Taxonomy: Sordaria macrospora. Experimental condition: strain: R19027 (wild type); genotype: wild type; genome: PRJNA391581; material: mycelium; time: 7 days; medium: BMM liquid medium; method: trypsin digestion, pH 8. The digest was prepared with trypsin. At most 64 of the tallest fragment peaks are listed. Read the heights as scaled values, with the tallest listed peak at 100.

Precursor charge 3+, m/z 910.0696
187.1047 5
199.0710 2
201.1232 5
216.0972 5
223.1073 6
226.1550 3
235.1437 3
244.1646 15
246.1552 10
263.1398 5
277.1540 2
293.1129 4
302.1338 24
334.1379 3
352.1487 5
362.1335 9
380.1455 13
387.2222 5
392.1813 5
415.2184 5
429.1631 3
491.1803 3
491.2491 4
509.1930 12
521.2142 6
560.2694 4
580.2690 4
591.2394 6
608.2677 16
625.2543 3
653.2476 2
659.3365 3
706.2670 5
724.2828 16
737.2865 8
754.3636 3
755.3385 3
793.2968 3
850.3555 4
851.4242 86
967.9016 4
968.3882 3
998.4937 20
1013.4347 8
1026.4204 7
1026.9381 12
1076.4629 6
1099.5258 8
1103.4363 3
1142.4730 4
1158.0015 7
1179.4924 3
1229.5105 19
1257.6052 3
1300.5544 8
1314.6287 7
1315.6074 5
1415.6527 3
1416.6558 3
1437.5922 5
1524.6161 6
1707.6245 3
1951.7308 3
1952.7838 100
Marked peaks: b2 at 187.1047, internal YV-28 at 235.1437, y2 at 246.1552, internal YV at 263.1398, internal IY at 277.1540, internal EY at 293.1129, b3 at 302.1338, internal SEY-18 at 362.1335, internal SEY at 380.1455, a4 at 387.2222, internal DIY at 392.1813, b4 at 415.2184, internal PSED at 429.1631, internal VDIY at 491.2491, y4 at 521.2142, b5-18 at 560.2694, internal PSEDSH at 653.2476, b6-18 at 659.3365, y6 at 737.2865, y7 at 850.3555, y17-18(2+) at 967.9016, y17-17(2+) at 968.3882, y8 at 1013.4347, y18(2+) at 1026.4204, y9 at 1142.4730, y10 at 1229.5105, y11 at 1300.5544, y12 at 1437.5922, y13 at 1524.6161, y17 at 1952.7838
Best hit: SVDIYVVPSEDSHASEYITDC[+57.0215]DAR (0.99)
Calculated monoisotopic mass: 2727.1970 Da; Precursor mass error: -3.7 ppm; Matched intensity: 50%; Bond coverage: 15 of 23; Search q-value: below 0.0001; Protein match: Probable Xaa-Pro aminopeptidase P (SMACR_08089, A0A8S8ZKU6); Location: 91-114; Precursor neutral mass: 2727.187 Da